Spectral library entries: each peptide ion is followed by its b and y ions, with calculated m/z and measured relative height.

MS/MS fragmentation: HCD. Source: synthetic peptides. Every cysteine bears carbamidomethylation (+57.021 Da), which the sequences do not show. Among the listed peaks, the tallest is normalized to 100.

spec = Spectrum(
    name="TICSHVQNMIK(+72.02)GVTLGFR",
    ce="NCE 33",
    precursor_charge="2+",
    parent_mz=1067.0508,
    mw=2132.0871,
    masses=[175.119, 215.139, 379.209, 492.293, 593.341, 749.430, 836.454, 949.547, 1062.631, 1193.671, 1307.714, 1435.773, 1534.841],
    heights=[72, 19, 26, 10, 27, 56, 18, 56, 35, 21, 55, 100, 75],
    ion=["y1", "b2", "y3", "y4", "y5", "y7", "y14^2", "y8", "y9", "y10", "y11", "y12", "y13"]
)

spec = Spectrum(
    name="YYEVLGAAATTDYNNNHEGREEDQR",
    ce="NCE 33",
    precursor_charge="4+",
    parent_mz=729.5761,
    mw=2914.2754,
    masses=[175.119, 303.178, 327.134, 418.204, 445.210, 456.177, 547.247, 554.240, 555.245, 578.260, 626.265, 635.282, 659.948, 692.303, 749.325, 796.388, 830.857, 888.370, 938.894, 989.418, 1024.936, 1060.455, 1095.973, 1124.484, 1181.026],
    heights=[25, 100, 48, 18, 4, 40, 3, 3, 9, 4, 6, 3, 4, 6, 17, 4, 43, 41, 56, 71, 52, 31, 11, 41, 11],
    ion=["y1", "y2", "b2", "y3", "y7^2", "b3", "y4", "y13^3", "b4", "y9^2", "y15^3", "y10^2", "y16^3", "y11^2", "y12^2", "b7", "y13^2", "y14^2", "y15^2", "y16^2", "y17^2", "y18^2", "y19^2", "y20^2", "y21^2"]
)

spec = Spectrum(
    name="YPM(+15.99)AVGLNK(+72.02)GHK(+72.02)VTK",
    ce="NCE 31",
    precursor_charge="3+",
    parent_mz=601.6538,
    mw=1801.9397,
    masses=[147.113, 248.160, 261.123, 342.706, 347.229, 371.216, 408.159, 471.274, 479.196, 528.296, 531.768, 547.345, 584.838, 613.349, 635.286, 662.883, 684.404, 698.401, 728.866, 741.425, 748.370, 771.919, 778.401, 820.445, 828.924, 862.413, 941.541, 1055.584, 1168.668, 1225.690, 1324.758, 1542.831],
    heights=[89, 74, 42, 24, 20, 15, 21, 23, 32, 29, 6, 53, 11, 92, 17, 57, 45, 100, 13, 97, 23, 46, 2, 26, 2, 10, 14, 37, 8, 22, 4, 1],
    ion=["y1", "y2", "b2", "y5^2", "y3", "y6^2", "b3", "y7^2", "b4", "y8^2", "b9^2", "y4", "y9^2", "y10^2", "b6", "y11^2", "y5", "y12^2", "b12^2", "y6", "b7", "y13^2", "b13^2", "y14^2", "b14^2", "b8", "y7", "y8", "y9", "y10", "y11", "y13"]
)

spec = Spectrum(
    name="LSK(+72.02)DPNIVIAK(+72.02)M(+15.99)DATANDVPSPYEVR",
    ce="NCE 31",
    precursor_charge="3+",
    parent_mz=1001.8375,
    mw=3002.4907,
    masses=[175.119, 201.123, 202.119, 274.187, 332.177, 401.239, 403.230, 424.219, 470.261, 516.266, 662.380, 663.346, 674.331, 727.362, 750.378, 793.411, 840.446, 847.431, 939.515, 946.499, 1052.599, 1123.636, 1175.569, 1244.623],
    heights=[100, 11, 2, 48, 15, 29, 26, 52, 10, 42, 4, 17, 3, 12, 2, 5, 16, 89, 6, 25, 2, 2, 6, 2],
    ion=["y1", "b2", "y3^2", "y2", "y5^2", "b3", "y3", "y7^2", "b8^2", "b4", "b11^2", "y5", "y12^2", "b6", "y6", "b13^2", "b7", "y7", "b8", "y8", "b9", "b10", "y10", "y22^2"]
)

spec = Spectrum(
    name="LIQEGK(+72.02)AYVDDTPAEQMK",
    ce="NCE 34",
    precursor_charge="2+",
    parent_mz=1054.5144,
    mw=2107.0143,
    masses=[147.113, 227.175, 278.153, 355.234, 406.212, 484.277, 535.254, 606.292, 703.344, 703.346, 741.414, 804.392, 919.419, 1034.446, 1133.514, 1296.578, 1367.615, 1567.731, 1624.752, 1753.795],
    heights=[6, 20, 14, 32, 18, 8, 21, 5, 100, 100, 5, 45, 23, 40, 39, 44, 40, 4, 10, 3],
    ion=["y1", "b2", "y2", "b3", "y3", "b4", "y4", "y5", "y6", "b12^2", "b6", "y7", "y8", "y9", "y10", "y11", "y12", "y13", "y14", "y15"]
)

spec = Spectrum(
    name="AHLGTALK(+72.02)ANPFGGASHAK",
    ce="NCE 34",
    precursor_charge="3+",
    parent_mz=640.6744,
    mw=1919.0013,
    masses=[147.113, 209.103, 218.150, 314.164, 322.187, 355.209, 379.209, 387.698, 432.751, 436.225, 442.241, 468.269, 480.257, 493.246, 513.278, 525.291, 551.294, 570.299, 627.321, 664.378, 774.389, 783.407, 864.494, 871.442, 935.531, 985.485, 1049.574, 1056.522, 1256.638],
    heights=[9, 39, 7, 1, 19, 12, 3, 2, 12, 37, 10, 2, 7, 4, 3, 3, 27, 10, 75, 45, 37, 1, 34, 100, 29, 19, 28, 16, 4],
    ion=["y1", "b2", "y2", "y7^2", "b3", "y3", "b4", "y8^2", "b8^2", "y9^2", "y4", "b9^2", "b5", "y10^2", "y5", "b10^2", "b6", "y6", "y7", "b7", "y8", "b16^2", "b8", "y9", "b9", "y10", "b10", "y11", "y12"]
)

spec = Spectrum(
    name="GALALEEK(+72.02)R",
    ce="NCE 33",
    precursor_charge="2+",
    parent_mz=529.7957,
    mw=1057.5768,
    masses=[129.066, 175.119, 242.150, 313.187, 373.706, 375.235, 426.271, 465.766, 504.278, 633.320, 746.404, 817.441, 930.525],
    heights=[4, 47, 52, 25, 2, 18, 3, 1, 23, 71, 100, 92, 12],
    ion=["b2", "y1", "b3", "b4", "y5^2", "y2", "b5", "y7^2", "y3", "y4", "y5", "y6", "y7"]
)

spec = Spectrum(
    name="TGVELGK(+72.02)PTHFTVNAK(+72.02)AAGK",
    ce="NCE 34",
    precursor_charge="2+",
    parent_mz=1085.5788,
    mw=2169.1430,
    masses=[147.113, 159.076, 204.134, 258.145, 275.171, 346.208, 387.187, 500.271, 546.325, 557.293, 608.328, 617.362, 707.378, 731.405, 757.409, 807.436, 830.473, 892.489, 931.521, 1078.589, 1092.568, 1215.648, 1239.637, 1316.696, 1340.684, 1413.749, 1439.753, 1553.796, 1624.833, 1670.886],
    heights=[26, 16, 52, 56, 66, 56, 60, 29, 22, 11, 12, 15, 9, 33, 19, 8, 10, 10, 26, 30, 9, 14, 18, 6, 10, 100, 9, 11, 17, 21],
    ion=["y1", "b2", "y2", "b3", "y3", "y4", "b4", "b5", "y5", "b6", "y11^2", "y6", "y13^2", "y7", "b7", "y14^2", "y8", "y16^2", "y9", "y10", "b10", "y11", "b11", "y12", "b12", "y13", "b13", "b14", "b15", "y15"]
)

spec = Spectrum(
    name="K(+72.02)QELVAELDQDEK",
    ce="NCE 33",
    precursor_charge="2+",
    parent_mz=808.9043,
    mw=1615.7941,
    masses=[147.113, 276.155, 329.182, 391.182, 458.225, 519.241, 571.309, 634.268, 670.377, 741.414, 747.352, 876.395, 947.432, 1046.500, 1159.584, 1288.627, 1416.685],
    heights=[11, 10, 74, 12, 64, 25, 26, 28, 5, 4, 28, 28, 100, 68, 40, 65, 5],
    ion=["y1", "y2", "b2", "y3", "b3", "y4", "b4", "y5", "b5", "b6", "y6", "y7", "y8", "y9", "y10", "y11", "y12"]
)

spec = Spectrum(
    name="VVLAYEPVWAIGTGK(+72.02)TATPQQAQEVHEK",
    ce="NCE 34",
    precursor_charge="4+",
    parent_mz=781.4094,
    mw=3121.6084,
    masses=[147.113, 199.144, 207.111, 276.155, 312.228, 383.265, 413.214, 512.283, 546.329, 597.299, 641.325, 647.823, 675.371, 683.341, 689.355, 733.865, 751.382, 769.384, 772.424, 784.405, 833.923, 840.421, 862.434, 871.492, 912.958, 941.469, 968.480, 975.498, 998.011, 1033.529, 1057.572, 1096.538, 1126.569, 1128.609, 1193.591, 1294.639, 1365.676, 1466.723],
    heights=[6, 51, 9, 7, 18, 11, 20, 8, 6, 38, 9, 9, 13, 2, 8, 6, 4, 12, 5, 5, 5, 19, 6, 12, 2, 11, 12, 4, 4, 4, 6, 5, 3, 7, 100, 21, 16, 17],
    ion=["y1", "b2", "y3^2", "y2", "b3", "b4", "y3", "y4", "b5", "y10^2", "y5", "y11^2", "b6", "y12^2", "y19^3", "y13^2", "y20^3", "y6", "b7", "y21^3", "y14^2", "y7", "y15^2", "b8", "y16^2", "y17^2", "y8", "y26^3", "y18^2", "y19^2", "b9", "y9", "y20^2", "b10", "y10", "y11", "y12", "y13"]
)

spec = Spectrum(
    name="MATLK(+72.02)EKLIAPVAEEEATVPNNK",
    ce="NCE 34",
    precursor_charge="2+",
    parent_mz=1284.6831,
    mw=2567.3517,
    masses=[147.113, 261.156, 375.199, 472.251, 571.320, 672.367, 699.349, 743.405, 872.447, 1001.490, 1130.532, 1201.570, 1300.638, 1397.691, 1468.728, 1581.812, 1694.896, 1696.919],
    heights=[1, 11, 6, 100, 9, 6, 1, 6, 3, 3, 2, 4, 1, 24, 20, 6, 2, 1],
    ion=["y1", "y2", "y3", "y4", "y5", "y6", "y13^2", "y7", "y8", "y9", "y10", "y11", "y12", "y13", "y14", "y15", "y16", "b15"]
)

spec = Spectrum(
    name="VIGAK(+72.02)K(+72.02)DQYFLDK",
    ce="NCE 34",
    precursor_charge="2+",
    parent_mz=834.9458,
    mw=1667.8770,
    masses=[147.113, 213.160, 262.140, 270.181, 341.218, 375.224, 522.292, 647.838, 664.840, 685.356, 813.414, 928.441, 984.536, 1128.557, 1294.668, 1328.673, 1399.710, 1456.732],
    heights=[90, 53, 66, 62, 24, 50, 66, 8, 19, 52, 37, 86, 10, 100, 9, 57, 9, 92],
    ion=["y1", "b2", "y2", "b3", "b4", "y3", "y4", "b10^2", "y9^2", "y5", "y6", "y7", "b8", "y8", "b10", "y9", "y10", "y11"]
)

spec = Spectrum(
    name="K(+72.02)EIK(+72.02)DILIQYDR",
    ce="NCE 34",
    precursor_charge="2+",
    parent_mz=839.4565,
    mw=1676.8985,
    masses=[175.119, 290.146, 330.166, 443.250, 453.209, 581.268, 643.366, 694.352, 758.393, 807.436, 871.477, 920.520, 984.561, 1035.547, 1235.663, 1348.747],
    heights=[51, 7, 100, 53, 9, 29, 5, 20, 8, 23, 39, 32, 18, 38, 25, 17],
    ion=["y1", "y2", "b2", "b3", "y3", "y4", "b4", "y5", "b5", "y6", "b6", "y7", "b7", "y8", "y9", "y10"]
)